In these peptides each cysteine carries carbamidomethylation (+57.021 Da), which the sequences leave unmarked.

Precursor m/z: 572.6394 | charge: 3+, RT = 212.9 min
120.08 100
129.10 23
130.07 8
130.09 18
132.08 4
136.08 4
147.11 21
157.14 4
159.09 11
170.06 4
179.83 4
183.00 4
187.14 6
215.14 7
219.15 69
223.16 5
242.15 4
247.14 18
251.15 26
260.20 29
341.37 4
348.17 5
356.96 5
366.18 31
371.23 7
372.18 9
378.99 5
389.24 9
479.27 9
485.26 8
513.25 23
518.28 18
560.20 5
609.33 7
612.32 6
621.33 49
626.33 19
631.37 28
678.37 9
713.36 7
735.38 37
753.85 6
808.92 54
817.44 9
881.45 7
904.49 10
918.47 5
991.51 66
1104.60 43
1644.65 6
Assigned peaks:
  120.08 immonium F
  129.10 y1-H2O+
  130.09 y1-NH3+
  147.11 y1+
  159.09 immonium W
  219.15 a2+
  223.16 int(LH-CO)
  247.14 b2+
  251.15 int(LH)
  260.20 y2+
  366.18 int(DLH)
  371.23 y3-H2O+
  372.18 int(LEE)
  389.24 y3+
  479.27 int(DLHL)
  513.25 int(FDLH)
  518.28 y4+
  621.33 y10++
  631.37 y5+
  735.38 y12++
  808.92 y13++
  817.44 y6+
  881.45 b8-H2O+
  904.49 y7+
  991.51 y8+
  1104.60 y9+
Peptide: VFDLHLSSWLEELK
Reliability: 99%
Alternatives: -
Modifications: none
Theoretical neutral mass: 1714.8930 Da
Precursor mass error: +1.9 ppm
Share of listed intensity explained: 83%
Cleavages seen: 12 of 13
From protein: 3 beta-hydroxysteroid dehydrogenase type 7 (Hsd3b7, Q9EQC1)
Position in protein: 41-54
Order not shown by the fragments: D3-L4

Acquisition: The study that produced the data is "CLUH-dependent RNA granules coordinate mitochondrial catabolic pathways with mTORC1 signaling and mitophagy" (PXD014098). Sample origin: Mus musculus. Conditions of this sample: material: primary hepatocytes; genotype: liver-specific Cluh knockout. Enzyme: trypsin. Spectra were recorded on Q Exactive using HCD fragmentation.